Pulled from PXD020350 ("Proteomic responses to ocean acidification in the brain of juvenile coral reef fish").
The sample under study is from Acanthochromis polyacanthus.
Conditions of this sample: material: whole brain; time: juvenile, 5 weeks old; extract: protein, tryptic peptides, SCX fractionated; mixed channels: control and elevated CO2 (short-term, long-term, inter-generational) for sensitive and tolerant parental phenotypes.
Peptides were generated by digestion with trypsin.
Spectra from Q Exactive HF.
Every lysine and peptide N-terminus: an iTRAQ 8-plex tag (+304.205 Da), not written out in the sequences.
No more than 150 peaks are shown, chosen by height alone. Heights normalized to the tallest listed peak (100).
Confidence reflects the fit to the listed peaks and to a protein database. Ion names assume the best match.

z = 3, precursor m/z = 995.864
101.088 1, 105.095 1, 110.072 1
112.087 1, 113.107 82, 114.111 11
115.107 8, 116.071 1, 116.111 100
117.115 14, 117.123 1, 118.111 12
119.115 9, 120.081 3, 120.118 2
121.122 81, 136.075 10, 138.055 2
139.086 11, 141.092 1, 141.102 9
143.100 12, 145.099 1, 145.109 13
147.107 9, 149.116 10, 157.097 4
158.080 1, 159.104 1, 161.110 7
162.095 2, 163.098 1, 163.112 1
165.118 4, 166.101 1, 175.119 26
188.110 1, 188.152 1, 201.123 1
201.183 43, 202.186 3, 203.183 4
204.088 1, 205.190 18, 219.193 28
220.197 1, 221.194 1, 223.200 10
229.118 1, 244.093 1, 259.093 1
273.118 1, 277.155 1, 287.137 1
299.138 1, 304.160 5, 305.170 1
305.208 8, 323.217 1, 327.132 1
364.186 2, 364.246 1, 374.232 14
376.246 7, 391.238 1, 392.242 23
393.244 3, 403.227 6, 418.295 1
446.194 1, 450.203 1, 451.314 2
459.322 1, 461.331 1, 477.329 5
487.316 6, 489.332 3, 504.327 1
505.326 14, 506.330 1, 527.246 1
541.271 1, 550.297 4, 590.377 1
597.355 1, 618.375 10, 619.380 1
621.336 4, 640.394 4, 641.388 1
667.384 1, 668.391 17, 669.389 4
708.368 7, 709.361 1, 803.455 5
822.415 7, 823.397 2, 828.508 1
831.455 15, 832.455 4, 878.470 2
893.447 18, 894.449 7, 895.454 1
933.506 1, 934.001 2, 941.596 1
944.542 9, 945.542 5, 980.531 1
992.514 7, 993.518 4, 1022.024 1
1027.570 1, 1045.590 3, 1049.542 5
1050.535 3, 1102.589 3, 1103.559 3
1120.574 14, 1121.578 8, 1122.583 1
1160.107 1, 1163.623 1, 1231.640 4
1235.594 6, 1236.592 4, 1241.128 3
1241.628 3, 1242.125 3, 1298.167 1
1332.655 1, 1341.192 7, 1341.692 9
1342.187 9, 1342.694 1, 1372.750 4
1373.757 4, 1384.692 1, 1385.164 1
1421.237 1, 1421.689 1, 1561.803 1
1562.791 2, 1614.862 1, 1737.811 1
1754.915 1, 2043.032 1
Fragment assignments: 112.09 (imm(R-NH3)), 113.11 (reporter), 114.11 (reporter), 115.11 (reporter), 116.11 (reporter), 117.12 (reporter), 118.11 (reporter), 119.12 (reporter), 120.12 (reporter), 121.12 (reporter), 136.08 (imm(Y)), 175.12 (y1+), 201.12 (internal VE-CO), 229.12 (internal VE), 244.09 (internal DQ), 273.12 (internal ANS), 277.16 (internal IY), 287.14 (y2-NH3+), 299.14 (internal YY-CO), 304.16 (y2+), 327.13 (internal YY), 364.25 (a1+), 392.24 (b1+), 393.24 (b1+ 13C), 403.23 (y3+), 477.33 (a2+), 487.32 (b2-H2O+), 505.33 (b2+), 506.33 (b2+ 13C), 550.30 (y4+), 621.34 (y5+), 640.39 (a3+), 668.39 (b3+), 669.39 (b3+ 13C), 708.37 (y6+), 803.46 (a4+), 822.42 (y7+), 831.46 (b4+), 832.46 (b4+ 13C), 893.45 (y8+), 894.45 (y8+ 13C), 895.45 (y8+ 13C2), 933.51 (b11++), 934.00 (b11++ 13C), 944.54 (b5+), 945.54 (b5+ 13C), 992.51 (y9+), 993.52 (y9+ 13C), 1027.57 (b6-H2O+), 1045.59 (b6+), 1102.59 (b7+), 1103.56 (y10-NH3+), 1120.57 (y10+), 1121.58 (y10+ 13C), 1122.58 (y10+ 13C2), 1231.64 (b8+), 1235.59 (y11+), 1236.59 (y11+ 13C), 1241.13 (y19++), 1241.63 (y19++ 13C), 1242.13 (y19++ 13C2), 1754.92 (y13+)
Match: SIYYITGESKDQVANSAFVER
Match confidence: 99%
Chemical formula: C119[13C]14H209N33[15N]2O42 | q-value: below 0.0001 | Protein's organism: Acanthochromis polyacanthus | Residues whose order the peaks leave open: S9-K10